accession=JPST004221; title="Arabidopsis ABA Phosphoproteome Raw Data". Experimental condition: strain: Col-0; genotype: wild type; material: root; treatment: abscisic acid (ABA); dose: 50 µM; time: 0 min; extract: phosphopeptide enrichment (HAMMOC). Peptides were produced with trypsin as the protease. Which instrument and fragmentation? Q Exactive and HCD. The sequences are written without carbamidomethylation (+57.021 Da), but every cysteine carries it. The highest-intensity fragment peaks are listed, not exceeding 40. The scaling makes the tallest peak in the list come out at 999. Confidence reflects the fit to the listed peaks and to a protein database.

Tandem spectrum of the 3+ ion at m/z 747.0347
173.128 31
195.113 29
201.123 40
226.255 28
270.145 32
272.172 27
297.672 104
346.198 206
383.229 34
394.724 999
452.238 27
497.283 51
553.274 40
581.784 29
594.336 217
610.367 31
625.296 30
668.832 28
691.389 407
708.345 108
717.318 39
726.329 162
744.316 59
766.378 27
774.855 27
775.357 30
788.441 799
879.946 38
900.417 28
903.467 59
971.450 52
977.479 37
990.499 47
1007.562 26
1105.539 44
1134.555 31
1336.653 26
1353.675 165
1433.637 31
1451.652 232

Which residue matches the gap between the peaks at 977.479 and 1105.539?
Gap of 128.060 observed, consistent with residue mass 128.059 for glutamine (Q).

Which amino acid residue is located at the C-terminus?
R, arginine.

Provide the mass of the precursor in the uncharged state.
Subtract 1.00728 from the m/z and multiply the result by 3: 2238.082 Da.

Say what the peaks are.
272.17 [y2 +PR], 497.28 [y4 +PQ], 594.34 [y5 +P], 297.67 [y5^2], 691.39 [y6 +P], 346.20 [y6^2], 788.44 [y7 +P], 394.72 [y7^2], 903.47 [y8 +D], 452.24 [y8^2], 990.50 [y9 +S], 1134.56 [y11 +GS], 766.38 [y15^2], 879.95 [y17^2 +AR], 201.12 [b2 +LS], 708.35 [b6], 977.48 [b9 +PTA], 1105.54 [b10 +Q], 553.27 [b10^2], 581.78 [b11^2 +G], 625.30 [b12^2 +S], 1451.65 [b14 +SD], 726.33 [b14^2], 774.86 [b15^2 +P], 270.15 [b3-H3PO4], 383.23 [b4-H3PO4], 610.37 [b6-H3PO4], 1007.56 [b10-H3PO4], 1353.68 [b14-H3PO4], 1433.64 [b14-H2O], 717.32 [b14-H2O^2], 173.13 [a2], 195.11 [int PP], 775.36 [b15^2 isotope]

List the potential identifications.
- LSS(ph)IARPTAQGSSDPPPPQPR (95%)